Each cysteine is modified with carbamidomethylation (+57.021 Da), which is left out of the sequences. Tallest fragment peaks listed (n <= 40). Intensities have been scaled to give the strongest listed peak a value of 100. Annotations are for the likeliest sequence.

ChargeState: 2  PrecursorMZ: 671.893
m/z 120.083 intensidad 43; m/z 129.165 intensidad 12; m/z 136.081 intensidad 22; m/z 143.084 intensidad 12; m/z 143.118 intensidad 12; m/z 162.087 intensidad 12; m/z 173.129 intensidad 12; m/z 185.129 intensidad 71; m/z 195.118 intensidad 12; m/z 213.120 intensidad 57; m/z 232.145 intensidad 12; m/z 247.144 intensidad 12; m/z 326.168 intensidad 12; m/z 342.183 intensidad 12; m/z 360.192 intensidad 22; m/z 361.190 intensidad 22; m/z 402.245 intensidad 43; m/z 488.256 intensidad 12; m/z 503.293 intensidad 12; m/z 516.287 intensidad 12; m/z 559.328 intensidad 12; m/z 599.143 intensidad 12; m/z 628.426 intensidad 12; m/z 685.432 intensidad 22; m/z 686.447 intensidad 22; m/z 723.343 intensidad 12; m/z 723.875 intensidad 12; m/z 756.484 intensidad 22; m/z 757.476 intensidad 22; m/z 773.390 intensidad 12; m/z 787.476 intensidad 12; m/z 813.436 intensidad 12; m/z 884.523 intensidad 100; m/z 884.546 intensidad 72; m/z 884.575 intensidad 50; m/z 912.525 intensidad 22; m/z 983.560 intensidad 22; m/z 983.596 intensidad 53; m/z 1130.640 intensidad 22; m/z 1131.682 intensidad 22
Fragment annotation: 232.145 = y(2); 402.245 = y(4); 628.426 = y(6); 685.432 = y(7); 756.484 = y(8); 884.523 = y(10); 983.596 = y(11); 1130.640 = y(12); 213.120 = b(2); 360.192 = b(3); 516.287 = b(5); 195.118 = b(2)-H2O; 342.183 = b(3)-H2O; 185.129 = a(2); 143.084 = AA internal; 247.144 = FV internal; 120.083 = immonium F
Rank 1: [Acetyl]-GLFVGAAGLIGLGR
Reliability: likely, 80%
Runners-up: none close
Neutral mass: 1341.771 Da

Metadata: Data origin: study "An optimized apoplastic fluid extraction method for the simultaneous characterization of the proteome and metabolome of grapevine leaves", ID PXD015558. The sample originates from Vitis vinifera. Sample conditions: material: leaf apoplastic fluid; extract: apoplastic proteins, methanol/ammonium acetate precipitated, in-gel trypsin digest. Digested with trypsin. MS instrument: TripleTOF 6600.